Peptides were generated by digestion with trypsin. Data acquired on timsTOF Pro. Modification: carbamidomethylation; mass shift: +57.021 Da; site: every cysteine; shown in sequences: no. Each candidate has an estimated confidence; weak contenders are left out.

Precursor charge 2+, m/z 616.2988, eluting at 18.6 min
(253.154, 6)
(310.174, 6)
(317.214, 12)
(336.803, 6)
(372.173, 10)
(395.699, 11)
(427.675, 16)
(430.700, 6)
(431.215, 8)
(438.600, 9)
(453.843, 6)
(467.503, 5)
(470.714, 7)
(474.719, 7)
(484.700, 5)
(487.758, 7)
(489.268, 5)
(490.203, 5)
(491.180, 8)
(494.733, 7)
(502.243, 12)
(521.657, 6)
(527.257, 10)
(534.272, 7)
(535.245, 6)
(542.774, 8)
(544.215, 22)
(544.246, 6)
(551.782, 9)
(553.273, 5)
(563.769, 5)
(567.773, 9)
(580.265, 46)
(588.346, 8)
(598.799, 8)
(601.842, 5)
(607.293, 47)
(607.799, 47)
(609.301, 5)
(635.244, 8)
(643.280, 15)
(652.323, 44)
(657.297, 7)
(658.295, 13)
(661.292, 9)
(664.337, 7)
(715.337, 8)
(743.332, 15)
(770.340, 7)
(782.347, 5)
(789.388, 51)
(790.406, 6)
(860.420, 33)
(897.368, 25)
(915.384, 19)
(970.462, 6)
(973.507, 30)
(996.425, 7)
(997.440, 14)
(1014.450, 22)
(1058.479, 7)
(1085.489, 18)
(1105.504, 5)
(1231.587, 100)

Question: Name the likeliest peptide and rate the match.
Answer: EEIAHYGDVAK (confidence 99%)

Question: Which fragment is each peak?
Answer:
| m/z | ion |
|---|---|
| 317.214 | y3 |
| 372.173 | b3 |
| 489.268 | y5 |
| 542.774 | y10-H2O^2 |
| 551.782 | y10^2 |
| 580.265 | b5 |
| 607.293 | parent-H2O^2 |
| 607.799 | parent-NH3^2 |
| 652.323 | y6 |
| 715.337 | a6 |
| 743.332 | b6 |
| 782.347 | b7-H2O |
| 789.388 | y7 |
| 860.420 | y8 |
| 897.368 | b8-H2O |
| 915.384 | b8 |
| 973.507 | y9 |
| 996.425 | b9-H2O |
| 1014.450 | b9 |
| 1085.489 | b10 |
| 1231.587 | parent |

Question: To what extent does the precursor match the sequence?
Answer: The calculated m/z is 616.3013, so the error is -4.1 ppm.

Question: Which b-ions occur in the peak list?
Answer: b3, b5, b6, b8, b9 and b10.